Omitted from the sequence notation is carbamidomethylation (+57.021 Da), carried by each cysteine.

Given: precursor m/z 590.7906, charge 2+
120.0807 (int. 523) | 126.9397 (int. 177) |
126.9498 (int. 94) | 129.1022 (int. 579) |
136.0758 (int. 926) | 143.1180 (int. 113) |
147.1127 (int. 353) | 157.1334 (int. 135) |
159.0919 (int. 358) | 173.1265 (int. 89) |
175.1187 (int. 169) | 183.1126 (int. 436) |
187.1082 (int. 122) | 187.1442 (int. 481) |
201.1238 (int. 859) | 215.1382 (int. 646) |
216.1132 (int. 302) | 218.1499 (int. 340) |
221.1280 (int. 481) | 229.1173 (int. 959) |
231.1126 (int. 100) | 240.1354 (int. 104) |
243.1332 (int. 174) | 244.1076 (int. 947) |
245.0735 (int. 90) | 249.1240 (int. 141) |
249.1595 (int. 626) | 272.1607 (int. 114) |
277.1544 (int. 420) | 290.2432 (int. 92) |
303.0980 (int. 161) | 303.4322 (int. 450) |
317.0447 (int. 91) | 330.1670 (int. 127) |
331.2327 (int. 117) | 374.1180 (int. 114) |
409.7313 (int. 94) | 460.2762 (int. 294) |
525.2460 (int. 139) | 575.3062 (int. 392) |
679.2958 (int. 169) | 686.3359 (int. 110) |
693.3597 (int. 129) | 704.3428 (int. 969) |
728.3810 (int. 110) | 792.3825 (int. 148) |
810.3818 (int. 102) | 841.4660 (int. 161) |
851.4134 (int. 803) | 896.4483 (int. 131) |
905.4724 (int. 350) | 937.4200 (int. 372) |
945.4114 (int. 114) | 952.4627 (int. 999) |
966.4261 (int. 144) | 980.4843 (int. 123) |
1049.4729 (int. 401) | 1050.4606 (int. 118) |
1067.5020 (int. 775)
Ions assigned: 147.1127 -> y(1) +K, 218.1499 -> y(2) +A, 331.2327 -> y(3) +L, 460.2762 -> y(4) +E, 575.3062 -> y(5) +D, 704.3428 -> y(6) +E, 851.4134 -> y(7) +F, 952.4627 -> y(8) +T, 1067.5020 -> y(9) +D, 229.1173 -> b(2) +LD, 330.1670 -> b(3) +T, 129.1022 -> y(1)-H2O, 686.3359 -> y(6)-H2O, 1049.4729 -> y(9)-H2O, 1050.4606 -> y(9)-NH3, 525.2460 -> y(9)-H2O++, 945.4114 -> b(8)-H2O, 201.1238 -> a(2), 215.1382 -> int(EL-CO), 221.1280 -> int(TF-CO), 231.1126 -> int(TF-H2O), 243.1332 -> int(EL), 249.1240 -> int(TF), 374.1180 -> int(EDE), 120.0807 -> imm F
First choice: LDTFEDELAK, 99%
Modified residues: none; Formula: C52H81N11O20; Monoisotopic mass: 1179.5659 Da; Explained intensity: 55%; Cleavages seen: 9 of 9; Species: Stylophora pistillata; Order taken from the database: none

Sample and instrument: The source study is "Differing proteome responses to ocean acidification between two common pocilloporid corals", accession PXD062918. The sample is from Stylophora pistillata. Digested with trypsin. The fragments were produced by HCD.